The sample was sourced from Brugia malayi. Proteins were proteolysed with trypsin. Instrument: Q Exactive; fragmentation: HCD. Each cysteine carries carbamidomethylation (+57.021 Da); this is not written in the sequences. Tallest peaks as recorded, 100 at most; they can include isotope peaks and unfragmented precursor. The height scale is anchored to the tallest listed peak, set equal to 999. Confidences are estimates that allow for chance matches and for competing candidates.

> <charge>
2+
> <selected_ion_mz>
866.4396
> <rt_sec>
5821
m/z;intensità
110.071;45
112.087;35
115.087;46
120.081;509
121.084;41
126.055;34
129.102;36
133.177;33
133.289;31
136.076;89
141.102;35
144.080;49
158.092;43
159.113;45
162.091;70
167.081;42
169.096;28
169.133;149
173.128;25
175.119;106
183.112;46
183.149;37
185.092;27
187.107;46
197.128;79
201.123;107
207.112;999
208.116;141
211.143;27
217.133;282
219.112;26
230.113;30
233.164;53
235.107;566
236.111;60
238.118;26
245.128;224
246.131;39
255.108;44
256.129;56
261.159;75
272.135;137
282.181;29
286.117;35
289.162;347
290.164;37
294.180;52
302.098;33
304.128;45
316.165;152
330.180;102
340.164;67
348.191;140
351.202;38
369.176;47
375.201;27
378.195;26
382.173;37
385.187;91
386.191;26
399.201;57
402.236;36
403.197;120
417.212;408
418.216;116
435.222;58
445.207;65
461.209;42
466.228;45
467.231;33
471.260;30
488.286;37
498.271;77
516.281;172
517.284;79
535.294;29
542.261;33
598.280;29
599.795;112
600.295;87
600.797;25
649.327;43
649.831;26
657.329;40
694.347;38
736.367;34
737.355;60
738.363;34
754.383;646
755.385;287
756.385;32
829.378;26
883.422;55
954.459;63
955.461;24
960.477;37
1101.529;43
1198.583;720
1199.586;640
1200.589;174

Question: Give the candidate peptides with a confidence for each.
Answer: SFLSVPFAEPPVGDNR
Match probability: 99%

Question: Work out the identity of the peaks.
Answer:
- 112.09: immonium R-NH3
- 120.08: immonium F
- 121.08: immonium F M+1
- 158.09: y1-NH3
- 159.11: int(SV-CO)
- 169.10: int(SV-H2O)
- 169.13: int(VP-CO)
- 173.13: int(LS-CO)
- 175.12: y1
- 183.11: int(LS-H2O)
- 187.11: int(SV)
- 197.13: int(VP)
- 201.12: int(LS)
- 207.11: a2
- 208.12: a2 M+1
- 217.13: int(PF-CO)
- 219.11: int(FA)
- 233.16: int(FL-CO)
- 235.11: b2
- 236.11: b2 M+1
- 245.13: int(PF)
- 246.13: int(PF) M+1
- 261.16: int(FL)
- 272.14: y2-NH3
- 289.16: y2
- 290.16: y2 M+1
- 294.18: int(PPV)
- 316.17: int(PFA)
- 330.18: b3-H2O
- 348.19: b3
- 351.20: int(PPVG)
- 369.18: int(PVGD)
- 417.21: b4-H2O
- 418.22: b4-H2O M+1
- 435.22: b4
- 445.21: int(PFAE)
- 461.21: y4
- 466.23: int(PPVGD)
- 516.28: b5-H2O
- 517.28: b5-H2O M+1
- 542.26: int(PFAEP)
- 599.80: y11(2+)
- 600.30: y11(2+) M+1
- 600.80: y11(2+) M+2
- 649.33: y12(2+)
- 649.83: y12(2+) M+1
- 657.33: y6
- 736.37: y7-H2O
- 737.36: y7-NH3
- 738.36: y7-NH3 M+1
- 754.38: y7
- 755.39: y7 M+1
- 756.39: y7 M+2
- 883.42: y8
- 954.46: y9
- 955.46: y9 M+1
- 960.48: b9-H2O
- 1101.53: y10
- 1198.58: y11
- 1199.59: y11 M+1
- 1200.59: y11 M+2

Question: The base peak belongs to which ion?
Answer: The identity of the m/z 207.112 peak is a2: the first 2 residues (SF), charge 1+, minus CO.